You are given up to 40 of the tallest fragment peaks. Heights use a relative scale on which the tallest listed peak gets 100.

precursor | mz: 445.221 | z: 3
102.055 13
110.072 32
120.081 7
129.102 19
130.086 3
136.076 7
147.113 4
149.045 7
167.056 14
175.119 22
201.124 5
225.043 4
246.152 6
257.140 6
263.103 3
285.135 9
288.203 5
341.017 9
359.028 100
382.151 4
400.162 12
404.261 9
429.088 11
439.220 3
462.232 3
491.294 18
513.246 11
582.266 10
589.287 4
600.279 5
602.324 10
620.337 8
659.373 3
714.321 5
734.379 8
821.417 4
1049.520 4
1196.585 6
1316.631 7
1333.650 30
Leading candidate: HFDLSNESTKR
Confidence in the match: firm, 99%
Modifications: none
Molecular formula: C56H88N18O20
Calculated monoisotopic mass: 1332.6422 Da
Explained intensity: 55%
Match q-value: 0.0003
Protein's organism: Nematostella vectensis
Peak labels: 102.055 immonium E; 110.072 immonium H; 120.081 immonium F; 175.119 y1; 201.124 int LS; 246.152 y4++; 257.140 a2; 263.103 int FD; 285.135 b2; 382.151 b3-H2O; 400.162 b3; 404.261 y3; 439.220 prec-H2O+++; 491.294 y4; 513.246 b4; 582.266 b5-H2O; 600.279 b5; 602.324 y5-H2O; 620.337 y5; 714.321 b6; 734.379 y6; 821.417 y7; 1049.520 y9; 1196.585 y10; 1333.650 prec

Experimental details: The sample was prepared from Nematostella vectensis. Peptides were produced with trypsin as the protease. The data come from Q Exactive. Fragment peaks have been charge-reduced to 1+ wherever their charge could be determined.